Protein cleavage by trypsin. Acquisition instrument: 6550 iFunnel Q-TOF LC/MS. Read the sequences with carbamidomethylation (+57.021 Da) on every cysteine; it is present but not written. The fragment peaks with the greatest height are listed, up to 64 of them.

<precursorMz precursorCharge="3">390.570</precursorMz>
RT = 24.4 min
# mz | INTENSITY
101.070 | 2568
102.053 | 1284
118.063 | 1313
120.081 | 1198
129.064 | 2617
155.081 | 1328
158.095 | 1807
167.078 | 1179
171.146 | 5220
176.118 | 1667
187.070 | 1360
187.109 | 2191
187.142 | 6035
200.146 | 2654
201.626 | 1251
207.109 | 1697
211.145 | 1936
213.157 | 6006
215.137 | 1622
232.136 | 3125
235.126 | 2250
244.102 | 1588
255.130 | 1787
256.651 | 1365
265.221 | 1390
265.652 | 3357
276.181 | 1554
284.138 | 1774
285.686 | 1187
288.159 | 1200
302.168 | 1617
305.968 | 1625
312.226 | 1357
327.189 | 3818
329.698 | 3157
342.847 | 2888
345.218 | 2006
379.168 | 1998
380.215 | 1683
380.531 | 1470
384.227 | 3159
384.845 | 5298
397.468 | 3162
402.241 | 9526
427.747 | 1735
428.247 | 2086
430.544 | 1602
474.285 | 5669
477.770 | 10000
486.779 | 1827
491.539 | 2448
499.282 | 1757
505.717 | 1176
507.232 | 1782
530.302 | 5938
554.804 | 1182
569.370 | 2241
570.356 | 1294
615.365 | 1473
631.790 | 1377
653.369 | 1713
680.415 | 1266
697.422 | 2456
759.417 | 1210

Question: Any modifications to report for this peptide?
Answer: No, none to report.

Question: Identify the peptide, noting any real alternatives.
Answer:
- VVLVTGAGAGLGR | near certain, 98%

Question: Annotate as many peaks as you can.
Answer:
- 345.218: y3
- 402.241: y4
- 201.626: y4 2+
- 530.302: y6
- 265.652: y6 2+
- 759.417: y9
- 380.215: y9 2+
- 312.226: b3
- 569.370: b6
- 697.422: b8
- 158.095: y1-NH3
- 477.770: y11-NH3 2+
- 171.146: a2

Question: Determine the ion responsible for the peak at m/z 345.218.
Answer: At m/z 345.218: y3, corresponding to the last 3 residues (LGR), charge 1+.

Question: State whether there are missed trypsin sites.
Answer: Count: 0.

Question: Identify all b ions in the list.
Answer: b3, b6 and b8.

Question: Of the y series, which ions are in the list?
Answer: y3, y4, y6 and y9.